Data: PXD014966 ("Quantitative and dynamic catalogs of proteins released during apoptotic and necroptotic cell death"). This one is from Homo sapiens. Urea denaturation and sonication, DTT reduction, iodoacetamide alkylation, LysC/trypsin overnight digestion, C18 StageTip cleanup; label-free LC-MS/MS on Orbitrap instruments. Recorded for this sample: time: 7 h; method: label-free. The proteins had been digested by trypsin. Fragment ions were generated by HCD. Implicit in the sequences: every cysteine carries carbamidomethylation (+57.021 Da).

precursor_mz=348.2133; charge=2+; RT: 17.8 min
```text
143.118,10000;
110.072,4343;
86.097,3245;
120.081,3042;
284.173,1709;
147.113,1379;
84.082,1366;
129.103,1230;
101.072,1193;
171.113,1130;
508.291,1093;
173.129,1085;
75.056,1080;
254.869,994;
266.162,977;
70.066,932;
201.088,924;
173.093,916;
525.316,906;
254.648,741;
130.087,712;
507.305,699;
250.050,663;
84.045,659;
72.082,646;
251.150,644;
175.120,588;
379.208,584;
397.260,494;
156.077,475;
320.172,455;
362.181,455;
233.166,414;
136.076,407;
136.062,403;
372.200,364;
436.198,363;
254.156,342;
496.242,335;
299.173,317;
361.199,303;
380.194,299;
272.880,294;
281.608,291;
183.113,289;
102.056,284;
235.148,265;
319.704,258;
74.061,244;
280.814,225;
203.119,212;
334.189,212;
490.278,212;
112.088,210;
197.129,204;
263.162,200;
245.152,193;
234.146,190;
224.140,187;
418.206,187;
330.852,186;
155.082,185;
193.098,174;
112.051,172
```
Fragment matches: {"y1": 147.113, "y3": 397.260, "y5": 525.316, "y5^2": 263.162, "y6^2": 319.704, "b2": 171.113, "b4": 299.173, "y1-H2O": 129.103, "y1-NH3": 130.087, "y5-NH3": 508.291, "y5-NH3^2": 254.648, "b3-H2O": 224.140, "a2": 143.118, "int(HL)": 251.150, "int(LAGH)": 379.208, "K-NH3 immonium": 84.082, "L/I immonium": 86.097, "H immonium": 110.072}
Putative peptide: GLAGHLK, low; GLAGLHK, very low
These differ by one swap of neighbours.
Measured neutral mass: 694.412 Da